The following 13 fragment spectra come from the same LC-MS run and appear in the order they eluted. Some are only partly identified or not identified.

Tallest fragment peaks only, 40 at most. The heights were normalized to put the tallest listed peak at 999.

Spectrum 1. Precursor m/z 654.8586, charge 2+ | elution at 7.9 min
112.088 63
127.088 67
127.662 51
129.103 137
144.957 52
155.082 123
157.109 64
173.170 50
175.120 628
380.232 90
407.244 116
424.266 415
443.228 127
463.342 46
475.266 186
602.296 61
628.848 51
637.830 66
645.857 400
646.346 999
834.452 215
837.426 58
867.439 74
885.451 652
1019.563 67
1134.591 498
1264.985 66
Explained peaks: 175.120 is y_1 +R, 475.266 is y_4 +GKD, 885.451 is y_8, 443.228 is y_8^2, 155.082 is b_2 +GP, 424.266 is b_4 +IR, 834.452 is b_8, 1019.563 is b_10 +GK, 1134.591 is b_11 +D, 157.109 is y_1-H2O, 867.439 is y_8-H2O, 407.244 is b_4-NH3, 127.088 is a_2, 645.857 is parent-H2O^2, 646.346 is parent-NH3^2, 112.088 is imm. R-NH3
Candidate sequences:
1) GPIRPPSEGKDR (prob. 85%)
PTMs: none
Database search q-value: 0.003
Measured neutral mass: 1307.703 Da

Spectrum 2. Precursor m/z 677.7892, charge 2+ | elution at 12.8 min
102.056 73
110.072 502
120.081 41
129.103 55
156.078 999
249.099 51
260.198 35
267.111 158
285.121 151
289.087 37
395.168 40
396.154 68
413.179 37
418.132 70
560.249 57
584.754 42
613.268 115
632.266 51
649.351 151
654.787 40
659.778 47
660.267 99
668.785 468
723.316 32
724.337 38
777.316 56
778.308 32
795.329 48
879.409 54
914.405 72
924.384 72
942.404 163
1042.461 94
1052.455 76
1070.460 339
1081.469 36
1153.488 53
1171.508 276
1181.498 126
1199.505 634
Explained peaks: 156.078 is y_1 +H, 285.121 is y_2 +E, 413.179 is y_3 +Q, 560.249 is y_4 +F, 723.316 is y_5 +Y, 879.409 is y_6 +R, 1081.469 is y_8 +SD, 584.754 is y_9^2 +S, 613.268 is y_10^2 +G, 632.266 is b_6, 795.329 is b_7 +Y, 942.404 is b_8 +F, 1070.460 is b_9 +Q, 1199.505 is b_10 +E, 267.111 is y_2-H2O, 395.168 is y_3-H2O, 396.154 is y_3-NH3, 777.316 is b_7-H2O, 778.308 is b_7-NH3, 924.384 is b_8-H2O, 1052.455 is b_9-H2O, 1181.498 is b_10-H2O, 102.056 is a_1, 914.405 is a_8, 1042.461 is a_9, 1171.508 is a_10, 668.785 is parent-H2O^2, 110.072 is imm. H, 120.081 is imm. F
Candidate sequences:
1) EGSSDRYFQEH (prob. 99%)
PTMs: none
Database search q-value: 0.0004
Measured neutral mass: 1353.564 Da

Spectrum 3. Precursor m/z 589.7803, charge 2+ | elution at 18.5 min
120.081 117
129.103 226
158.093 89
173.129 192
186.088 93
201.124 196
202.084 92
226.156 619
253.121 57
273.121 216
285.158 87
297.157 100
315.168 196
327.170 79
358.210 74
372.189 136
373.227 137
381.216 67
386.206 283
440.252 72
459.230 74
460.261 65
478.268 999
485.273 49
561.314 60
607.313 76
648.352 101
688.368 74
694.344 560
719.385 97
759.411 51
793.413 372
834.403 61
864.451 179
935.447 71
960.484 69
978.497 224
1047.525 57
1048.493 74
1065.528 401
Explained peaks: 460.261 is y_3 +WVR, 561.314 is y_4 +T, 648.352 is y_5 +S, 719.385 is y_6 +A, 834.403 is y_7 +D, 935.447 is y_8 +T, 158.093 is y_1-NH3, 459.230 is y_8-H2O^2
Candidate sequences:
1) ENTDASTWVR (prob. 90%)
PTMs: none
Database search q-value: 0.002
Measured neutral mass: 1177.546 Da

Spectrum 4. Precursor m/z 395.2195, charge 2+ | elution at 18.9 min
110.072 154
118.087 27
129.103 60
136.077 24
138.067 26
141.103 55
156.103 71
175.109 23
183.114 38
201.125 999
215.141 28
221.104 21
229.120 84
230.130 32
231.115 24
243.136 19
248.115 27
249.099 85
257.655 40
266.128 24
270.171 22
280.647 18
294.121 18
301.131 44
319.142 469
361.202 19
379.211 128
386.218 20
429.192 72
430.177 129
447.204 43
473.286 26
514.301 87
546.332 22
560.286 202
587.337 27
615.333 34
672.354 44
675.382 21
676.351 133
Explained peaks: 118.087 is y_1 +V, 175.109 is y_2 +G, 676.351 is y_6, 229.120 is b_2 +ID, 615.333 is b_5 +RVM, 672.354 is b_6 +G, 201.125 is a_2, 587.337 is a_5, 386.218 is parent-H2O^2
Candidate sequences:
1) IDRVMGV (prob. 50%)
Measured neutral mass: 788.424 Da

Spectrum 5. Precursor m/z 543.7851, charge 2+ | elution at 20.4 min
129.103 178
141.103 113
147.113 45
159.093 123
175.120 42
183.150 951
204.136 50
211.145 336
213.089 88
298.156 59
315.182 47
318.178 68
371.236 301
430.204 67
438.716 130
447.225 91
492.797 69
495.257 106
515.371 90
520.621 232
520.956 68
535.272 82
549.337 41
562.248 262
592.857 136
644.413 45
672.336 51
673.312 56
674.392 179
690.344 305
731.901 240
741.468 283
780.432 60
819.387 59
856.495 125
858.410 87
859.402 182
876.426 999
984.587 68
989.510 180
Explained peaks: 147.113 is y_1 +K, 204.136 is y_2 +G, 318.178 is y_3 +N, 447.225 is y_4 +E, 562.248 is y_5 +D, 690.344 is y_6 +K, 876.426 is y_7 +W, 438.716 is y_7^2, 989.510 is y_8 +I, 495.257 is y_8^2, 211.145 is b_2 +PI, 129.103 is y_1-H2O, 672.336 is y_6-H2O, 673.312 is y_6-NH3, 858.410 is y_7-H2O, 859.402 is y_7-NH3, 430.204 is y_7-NH3^2, 183.150 is a_2, 535.272 is parent-NH3^2, 315.182 is int WK, 159.093 is imm. W
Candidate sequences:
1) PIWKDENGK (prob. 99%)
PTMs: none
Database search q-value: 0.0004
Measured neutral mass: 1085.556 Da

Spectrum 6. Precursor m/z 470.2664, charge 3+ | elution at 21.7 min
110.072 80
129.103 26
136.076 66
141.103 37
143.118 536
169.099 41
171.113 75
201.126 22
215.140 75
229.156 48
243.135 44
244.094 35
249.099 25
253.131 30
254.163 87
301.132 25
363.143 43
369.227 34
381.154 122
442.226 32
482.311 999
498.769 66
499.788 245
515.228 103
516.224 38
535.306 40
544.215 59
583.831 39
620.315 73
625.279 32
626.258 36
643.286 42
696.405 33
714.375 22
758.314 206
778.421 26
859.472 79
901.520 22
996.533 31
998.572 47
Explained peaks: 901.520 is y_8, 998.572 is y_9 +P, 499.788 is y_9^2, 535.306 is y_10^2 +A, 583.831 is y_11^2 +P, 243.135 is b_2 +IE, 129.103 is y_1-H2O, 714.375 is y_6-NH3, 215.140 is a_2
Candidate sequences:
1) IEPAPGLEELGRK (prob. 80%)
Measured neutral mass: 1407.777 Da

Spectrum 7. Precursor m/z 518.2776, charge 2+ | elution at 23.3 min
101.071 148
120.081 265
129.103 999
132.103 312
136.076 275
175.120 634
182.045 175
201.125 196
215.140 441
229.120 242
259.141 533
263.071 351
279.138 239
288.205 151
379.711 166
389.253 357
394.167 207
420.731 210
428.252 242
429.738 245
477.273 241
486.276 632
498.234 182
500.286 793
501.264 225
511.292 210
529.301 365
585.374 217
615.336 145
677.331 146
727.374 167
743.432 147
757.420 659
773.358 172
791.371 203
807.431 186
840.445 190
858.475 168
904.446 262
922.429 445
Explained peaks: 132.103 is y_1 +L, 279.138 is y_2 +M(+15.99), 394.167 is y_3 +D, 807.431 is y_7, 229.120 is b_2 +LD, 428.252 is b_4 +KA, 529.301 is b_5 +T, 757.420 is b_7 +ID, 904.446 is b_8 +M(+15.99), 215.140 is y_2-CH4SO, 615.336 is y_6-CH4SO, 743.432 is y_7-CH4SO, 511.292 is b_5-H2O, 840.445 is b_8-CH4SO, 201.125 is a_2, 486.276 is parent-CH4SO^2
Candidate sequences:
1) LDKATIDM(+15.99)L (prob. 99%)
PTMs: oxidation on M8
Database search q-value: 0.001
Measured neutral mass: 1034.541 Da

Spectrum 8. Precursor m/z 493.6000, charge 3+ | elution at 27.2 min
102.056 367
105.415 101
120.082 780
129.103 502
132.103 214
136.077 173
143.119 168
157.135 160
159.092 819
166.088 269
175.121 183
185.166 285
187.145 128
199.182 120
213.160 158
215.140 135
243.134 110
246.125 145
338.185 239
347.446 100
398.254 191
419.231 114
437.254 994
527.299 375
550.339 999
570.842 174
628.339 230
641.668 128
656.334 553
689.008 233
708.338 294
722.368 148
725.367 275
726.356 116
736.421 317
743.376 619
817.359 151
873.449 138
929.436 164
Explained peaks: 175.121 is y_1 +R, 338.185 is y_2 +Y, 437.254 is y_3 +V, 550.339 is y_4 +I, 736.421 is y_5 +W, 398.254 is b_4, 527.299 is b_5 +E, 743.376 is b_7 +ES, 725.367 is b_7-H2O, 185.166 is int IV-CO, 213.160 is int IV, 102.056 is imm. E, 136.077 is imm. Y, 159.092 is imm. W
Candidate sequences:
1) RLGAEESWIVYR (prob. 99%)
PTMs: none
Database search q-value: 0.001
Measured neutral mass: 1477.778 Da

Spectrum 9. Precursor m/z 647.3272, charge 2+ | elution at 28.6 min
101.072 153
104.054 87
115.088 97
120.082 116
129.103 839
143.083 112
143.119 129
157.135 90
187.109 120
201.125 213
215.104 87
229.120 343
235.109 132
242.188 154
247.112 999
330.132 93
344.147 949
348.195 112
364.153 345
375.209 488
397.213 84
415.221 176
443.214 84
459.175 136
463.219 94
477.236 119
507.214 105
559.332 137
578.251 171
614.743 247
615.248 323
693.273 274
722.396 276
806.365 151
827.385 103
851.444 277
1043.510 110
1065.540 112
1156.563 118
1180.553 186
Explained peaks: 247.112 is y_2 +PM, 375.209 is y_3 +K, 559.332 is y_5 +AI, 722.396 is y_6 +Y, 851.444 is y_7 +E, 1065.540 is y_9 +DV, 1180.553 is y_10 +D, 229.120 is b_2 +ID, 344.147 is b_3 +D, 443.214 is b_4 +V, 806.365 is b_7 +EYA, 201.125 is a_2, 415.221 is a_4, 187.109 is int DV-CO, 215.104 is int DV, 235.109 is int YA, 242.188 is int IK, 330.132 is int DDV, 348.195 is int YAI, 364.153 is int EYA, 459.175 is int DDVE, 463.219 is int VEYA, 477.236 is int EYAI, 507.214 is int DVEY, 104.054 is imm. M
Candidate sequences:
1) IDDVEYAIKPM (prob. 99%)
PTMs: none
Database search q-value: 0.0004
Measured neutral mass: 1292.640 Da

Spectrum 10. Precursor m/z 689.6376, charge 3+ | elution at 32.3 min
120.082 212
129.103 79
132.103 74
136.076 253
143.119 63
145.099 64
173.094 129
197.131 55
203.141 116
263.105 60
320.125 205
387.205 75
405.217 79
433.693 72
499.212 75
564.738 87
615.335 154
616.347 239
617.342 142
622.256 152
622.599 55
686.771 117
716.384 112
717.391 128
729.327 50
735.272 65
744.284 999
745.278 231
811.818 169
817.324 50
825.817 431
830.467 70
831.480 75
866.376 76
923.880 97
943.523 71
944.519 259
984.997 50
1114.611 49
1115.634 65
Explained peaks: 132.103 is y_1 +L, 203.141 is y_2 +A, 729.327 is b_7, 866.376 is b_8 +H, 433.693 is b_8^2, 499.212 is b_9^2 +M, 564.738 is b_10^2 +M, 622.256 is b_11^2 +D, 686.771 is b_12^2 +E, 744.284 is b_13^2 +D, 825.817 is b_14^2 +Y, 735.272 is b_13-H2O^2, 923.880 is b_16-H2O^2, 145.099 is int TA-CO, 173.094 is int TA, 136.076 is imm. Y
Candidate sequences:
1) RAGDEEAHMMDEDYITAL (prob. 99%)
PTMs: none
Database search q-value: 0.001
Measured neutral mass: 2065.891 Da

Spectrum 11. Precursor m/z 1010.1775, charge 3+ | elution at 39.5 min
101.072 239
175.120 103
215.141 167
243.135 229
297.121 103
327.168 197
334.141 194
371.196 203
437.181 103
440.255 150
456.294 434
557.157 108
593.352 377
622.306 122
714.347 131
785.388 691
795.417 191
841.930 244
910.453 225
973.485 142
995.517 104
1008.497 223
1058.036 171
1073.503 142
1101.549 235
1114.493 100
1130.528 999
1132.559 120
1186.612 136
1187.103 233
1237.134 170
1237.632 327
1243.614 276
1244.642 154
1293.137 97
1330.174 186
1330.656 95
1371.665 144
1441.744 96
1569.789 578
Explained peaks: 175.120 is y_1 +R, 456.294 is y_4 +PLA, 593.352 is y_5 +H, 795.417 is y_7 +SD, 910.453 is y_8 +D, 1073.503 is y_9 +Y, 1130.528 is y_10 +G, 1243.614 is y_11 +I, 622.306 is y_11^2, 1371.665 is y_12 +Q, 1569.789 is y_14 +PT, 785.388 is y_14^2, 841.930 is y_15^2 +L, 1008.497 is y_18^2 +AFD, 1058.036 is y_19^2 +V, 1101.549 is y_20^2 +S, 1186.612 is y_22^2 +GL, 1237.134 is y_23^2 +T, 243.135 is b_2 +LE, 371.196 is b_3 +Q, 714.347 is b_7, 995.517 is b_10-H2O, 1441.744 is b_14-H2O, 215.141 is a_2, 327.168 is int PTQ, 334.141 is int AFD, 437.181 is int SDHP, 440.255 is int LPTQ, 101.072 is imm. Q, 1237.632 is y_23^2 13C
Candidate sequences:
1) LEQGQTGLSVAFDLPTQIGYDSDHPLAR (prob. 99%)
PTMs: none
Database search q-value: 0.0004
Measured neutral mass: 3027.511 Da

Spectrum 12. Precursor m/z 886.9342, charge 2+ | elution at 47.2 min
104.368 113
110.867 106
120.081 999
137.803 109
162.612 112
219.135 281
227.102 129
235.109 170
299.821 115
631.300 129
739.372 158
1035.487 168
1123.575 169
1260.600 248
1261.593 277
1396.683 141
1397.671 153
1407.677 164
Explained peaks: 219.135 is y_2 +SL, 739.372 is y_6, 1123.575 is y_9 +DRL, 1396.683 is y_12 +SAD, 1260.600 is b_12, 1407.677 is b_13 +F, 235.109 is int FS, 120.081 is imm. F, 1261.593 is b_12 13C
Candidate sequences:
1) AGFTSADDRLPEFFSL (prob. 90%)
PTMs: none
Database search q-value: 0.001
Measured neutral mass: 1771.854 Da

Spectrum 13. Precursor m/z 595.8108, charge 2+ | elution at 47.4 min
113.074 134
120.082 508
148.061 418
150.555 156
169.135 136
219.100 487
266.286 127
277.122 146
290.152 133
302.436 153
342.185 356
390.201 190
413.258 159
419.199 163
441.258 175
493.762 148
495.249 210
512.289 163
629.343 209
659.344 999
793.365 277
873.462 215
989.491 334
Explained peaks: 148.061 is y_1 +E, 219.100 is y_2 +A, 659.344 is y_6, 290.152 is b_3 +AAF, 419.199 is b_4 +E, 629.343 is b_6 +LP, 873.462 is b_8 +PF, 277.122 is int FE, 342.185 is int PPF, 512.289 is int PPFVA, 120.082 is imm. F
Candidate sequences:
1) AAFELPPFVAE (prob. 99%)
PTMs: none
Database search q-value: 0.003
Measured neutral mass: 1189.607 Da

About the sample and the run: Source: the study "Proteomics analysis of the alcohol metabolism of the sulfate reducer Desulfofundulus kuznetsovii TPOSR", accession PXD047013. Organism: Desulfofundulus sp. TPOSR. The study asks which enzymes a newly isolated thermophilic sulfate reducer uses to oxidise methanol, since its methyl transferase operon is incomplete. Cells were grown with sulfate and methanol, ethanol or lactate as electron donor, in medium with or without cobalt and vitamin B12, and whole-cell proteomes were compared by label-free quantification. The sample: strain: TPOSR (DSM 110707); genome: GCF_011393055.1; material: cells; time: mid-exponential phase. Protease for the digest: trypsin. Which instrument and fragmentation? Orbitrap Exploris 480 and HCD.